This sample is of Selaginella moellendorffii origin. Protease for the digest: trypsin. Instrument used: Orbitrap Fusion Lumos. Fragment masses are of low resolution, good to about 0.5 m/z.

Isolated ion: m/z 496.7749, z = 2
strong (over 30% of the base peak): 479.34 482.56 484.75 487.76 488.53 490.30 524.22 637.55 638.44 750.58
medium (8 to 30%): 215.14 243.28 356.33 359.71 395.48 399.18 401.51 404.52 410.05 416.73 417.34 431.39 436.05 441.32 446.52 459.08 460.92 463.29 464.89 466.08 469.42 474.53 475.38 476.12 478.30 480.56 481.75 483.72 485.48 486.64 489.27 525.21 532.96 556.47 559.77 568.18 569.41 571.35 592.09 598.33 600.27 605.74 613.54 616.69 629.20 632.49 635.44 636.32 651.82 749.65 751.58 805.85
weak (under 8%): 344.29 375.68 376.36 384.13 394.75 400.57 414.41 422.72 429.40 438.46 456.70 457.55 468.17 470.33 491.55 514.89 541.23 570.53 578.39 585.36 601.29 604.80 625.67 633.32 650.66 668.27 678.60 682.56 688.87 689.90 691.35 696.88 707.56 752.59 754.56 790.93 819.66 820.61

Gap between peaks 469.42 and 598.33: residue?
Peak-to-peak difference 128.91; matches glutamate (E), residue mass 129.04.

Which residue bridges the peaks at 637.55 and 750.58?
For a gap of 113.03, the match is leucine or isoleucine (L/I), with residue mass 113.08.

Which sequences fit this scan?
LELIEGYR
Match confidence: good

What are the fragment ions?
a2+ = 215.14, b2+ = 243.28, b3+ = 356.33, y3+ = 395.48, b4+ = 469.42, precursor-H2O++ = 487.76, y4+ = 524.22, y4+ isotope = 525.21, b5+ = 598.33, y5+ = 637.55, y6+ = 750.58, y6+ isotope = 751.58

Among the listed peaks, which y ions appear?
y3, y4, y5 and y6.

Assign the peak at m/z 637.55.
You are looking at y5+ at m/z 637.55, which corresponds to the last 5 residues (IEGYR), charge 1+.

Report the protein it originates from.
Glutamate dehydrogenase (SELMODRAFT_142951, D8R2B0), residues 72 to 79; the same sequence is also encoded elsewhere (other genes: 1).

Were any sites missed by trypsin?
No missed cleavages.